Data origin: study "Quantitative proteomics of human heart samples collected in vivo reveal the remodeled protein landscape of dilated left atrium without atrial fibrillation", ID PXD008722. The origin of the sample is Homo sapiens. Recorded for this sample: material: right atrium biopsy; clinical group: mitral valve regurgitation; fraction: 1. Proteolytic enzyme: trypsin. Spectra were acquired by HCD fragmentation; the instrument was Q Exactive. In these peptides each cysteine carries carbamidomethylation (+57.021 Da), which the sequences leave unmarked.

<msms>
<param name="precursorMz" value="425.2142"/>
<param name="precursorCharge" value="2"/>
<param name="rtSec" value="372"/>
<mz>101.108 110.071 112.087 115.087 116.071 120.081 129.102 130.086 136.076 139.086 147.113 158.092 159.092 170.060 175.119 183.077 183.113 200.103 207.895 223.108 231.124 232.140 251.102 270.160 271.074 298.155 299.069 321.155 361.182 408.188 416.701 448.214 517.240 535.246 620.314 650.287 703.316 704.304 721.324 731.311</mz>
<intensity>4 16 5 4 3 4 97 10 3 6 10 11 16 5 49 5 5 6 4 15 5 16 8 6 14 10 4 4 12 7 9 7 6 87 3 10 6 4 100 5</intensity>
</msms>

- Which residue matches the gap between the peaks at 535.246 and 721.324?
  The difference is 186.078, which corresponds to tryptophan (W), residue mass 186.079.

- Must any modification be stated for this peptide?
  No, none.

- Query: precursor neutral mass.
  From (m/z − 1.00728) × 2 we get 848.414 Da.

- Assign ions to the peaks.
  101.108 is a1 | 112.087 is imm R-NH3 | 158.092 is y1-NH3 | 159.092 is imm W | 175.119 is y1 | 232.140 is y2 | 298.155 is b2-NH3 | 361.182 is y3 | 416.701 is p-NH3++ | 448.214 is y4 | 517.240 is y5-H2O | 535.246 is y5 | 703.316 is y6-H2O | 704.304 is y6-NH3 | 721.324 is y6

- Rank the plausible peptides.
  #1 KWSSEGR (confidence 99%)